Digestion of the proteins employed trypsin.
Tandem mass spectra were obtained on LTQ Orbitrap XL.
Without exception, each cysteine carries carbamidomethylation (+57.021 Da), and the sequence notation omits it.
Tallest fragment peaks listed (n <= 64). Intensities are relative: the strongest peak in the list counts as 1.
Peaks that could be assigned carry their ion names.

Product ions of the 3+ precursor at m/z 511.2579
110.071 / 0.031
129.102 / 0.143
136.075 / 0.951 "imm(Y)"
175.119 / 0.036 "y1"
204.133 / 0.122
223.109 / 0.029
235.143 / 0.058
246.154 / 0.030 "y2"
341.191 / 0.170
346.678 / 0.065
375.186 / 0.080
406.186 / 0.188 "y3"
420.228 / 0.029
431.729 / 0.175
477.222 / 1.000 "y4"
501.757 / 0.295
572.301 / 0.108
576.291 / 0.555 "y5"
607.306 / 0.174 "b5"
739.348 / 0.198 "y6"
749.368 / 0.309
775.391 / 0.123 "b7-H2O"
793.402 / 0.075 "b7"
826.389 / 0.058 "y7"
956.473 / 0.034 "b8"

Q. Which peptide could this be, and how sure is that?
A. KVYTDVSYVACAR [secure, 99%]

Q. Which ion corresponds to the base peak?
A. The peak at m/z 477.222 comes from y4, that is, the last 4 residues (ACAR), charge 1+.